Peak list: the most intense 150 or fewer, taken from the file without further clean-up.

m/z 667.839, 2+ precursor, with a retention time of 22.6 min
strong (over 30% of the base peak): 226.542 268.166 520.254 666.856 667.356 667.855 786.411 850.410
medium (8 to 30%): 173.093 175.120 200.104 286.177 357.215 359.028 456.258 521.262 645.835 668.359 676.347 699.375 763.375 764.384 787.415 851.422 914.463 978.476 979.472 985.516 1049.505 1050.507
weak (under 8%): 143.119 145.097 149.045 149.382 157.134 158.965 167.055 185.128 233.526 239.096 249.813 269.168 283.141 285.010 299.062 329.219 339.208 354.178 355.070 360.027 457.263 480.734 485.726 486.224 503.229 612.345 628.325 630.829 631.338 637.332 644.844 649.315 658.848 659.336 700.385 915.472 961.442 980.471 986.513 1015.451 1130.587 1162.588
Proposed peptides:
1. ATIAQSSGVPM[Oxidation]TR - 99%
PTMs: oxidation on M11
Intensity explained: 51%
Source protein: Plasma membrane ATPase (FOMPIDRAFT_1025507, S8FCA1)
Residues the ladder does not order: A1-T2, G8-V9, P10-T12
Peak labels:
175.120	y1
520.254	y4
676.347	y6
763.375	y7
850.410	y8
978.476	y9
1049.505	y10
1162.588	y11
173.093	b2
286.177	b3
357.215	b4
659.336	b7
456.258	y4-CH4SO
503.229	y4-NH3
612.345	y6-CH4SO
699.375	y7-CH4SO
786.411	y8-CH4SO
961.442	y9-NH3
480.734	y9-H2O^2
268.166	b3-H2O
339.208	b4-H2O
145.097	a2
329.219	a4
631.338	a7
157.134	internal IA-CO
185.128	internal IA
200.104	internal AQ
269.168	b3-H2O isotope
457.263	y4-CH4SO isotope
521.262	y4 isotope
764.384	y7 isotope
787.415	y8-CH4SO isotope
979.472	y9 isotope
980.471	y9 2nd isotope
1050.507	y10 isotope

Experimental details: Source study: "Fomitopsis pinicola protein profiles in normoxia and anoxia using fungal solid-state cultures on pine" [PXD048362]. Sampled organism(s): Fomitopsis pinicola. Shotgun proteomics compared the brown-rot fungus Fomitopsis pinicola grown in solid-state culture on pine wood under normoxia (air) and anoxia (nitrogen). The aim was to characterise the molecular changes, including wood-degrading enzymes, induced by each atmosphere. Proteolysis: trypsin. MS/MS acquired on Orbitrap Exploris 480.